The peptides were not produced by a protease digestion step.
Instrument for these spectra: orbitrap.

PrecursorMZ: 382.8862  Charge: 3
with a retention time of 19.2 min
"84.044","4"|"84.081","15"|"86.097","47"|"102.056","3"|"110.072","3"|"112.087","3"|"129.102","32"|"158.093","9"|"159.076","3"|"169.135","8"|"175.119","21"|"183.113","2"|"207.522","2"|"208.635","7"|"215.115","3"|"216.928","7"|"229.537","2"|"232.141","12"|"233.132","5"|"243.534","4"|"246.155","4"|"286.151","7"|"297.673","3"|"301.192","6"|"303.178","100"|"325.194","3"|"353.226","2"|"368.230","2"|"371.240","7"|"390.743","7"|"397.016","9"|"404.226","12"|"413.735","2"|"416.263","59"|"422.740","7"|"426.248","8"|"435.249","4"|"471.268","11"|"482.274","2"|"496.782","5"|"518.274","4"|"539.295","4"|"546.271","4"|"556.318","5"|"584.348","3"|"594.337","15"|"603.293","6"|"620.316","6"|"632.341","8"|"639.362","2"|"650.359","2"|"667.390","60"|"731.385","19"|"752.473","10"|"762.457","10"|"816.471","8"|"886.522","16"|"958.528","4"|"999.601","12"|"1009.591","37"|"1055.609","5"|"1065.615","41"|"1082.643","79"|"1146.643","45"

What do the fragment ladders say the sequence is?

Precursor: m/z 382.8862; charge: 3+; neutral mass: 1145.637 Da.

Starting from water plus a proton (19.018), the y series reads from the C-terminus:
y1 175.119: +156.101 = R
y2 232.141: +57.022 = G
y3 303.178: +71.037 = A
y4 416.263: +113.085 = L/I
y? 886.522: +470.259 = a gap (residues unknown)
y? 999.601: +113.079 = L/I
Delta mass, final y ion to intact peptide (MH+): 147.04 = M(+15.99)

b series read N-terminus first; origin at a proton (1.007):
b? 546.271: +545.264 = a gap (residues unknown)
b? 603.293: +57.022 = G
b? 731.385: +128.092 = K

Across the two ladders, b 546.271 to the complement of y 886.522: 285.14 = a gap consistent with E + R, or V + W

Putting the steps together: M(ox)L<gap 285.14>GKLAGR. This is not a full sequence. Leu and Ile weigh the same, so both are written L.

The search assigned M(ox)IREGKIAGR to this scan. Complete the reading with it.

Gap 285.14 -> RE (285.144)
Peptide mass: 1145.634 Da (calculated).

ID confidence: 0.99
Fragment assignments: 84.044 [imm. E-H2O], 84.081 [imm. K-NH3], 86.097 [imm. L/I], 102.056 [imm. E], 112.087 [imm. R-NH3], 158.093 [y1-NH3], 175.119 [y1], 208.635 [y4(2+)], 215.115 [y2-NH3], 232.141 [y2], 233.132 [a2], 286.151 [y3-NH3], 301.192 [y6(2+)], 303.178 [y3], 413.735 [b7-H2O(2+)], 416.263 [y4], 422.740 [b7(2+)], 435.249 [y8-NH3(2+)], 471.268 [internal REGK], 482.274 [b4-CH4SO], 518.274 [a4], 539.295 [b5-CH4SO], 546.271 [b4], 584.348 [y6-NH3], 603.293 [b5], 667.390 [b6-CH4SO], 731.385 [b6], 886.522 [y8], 999.601 [y9], 1146.643 [parent]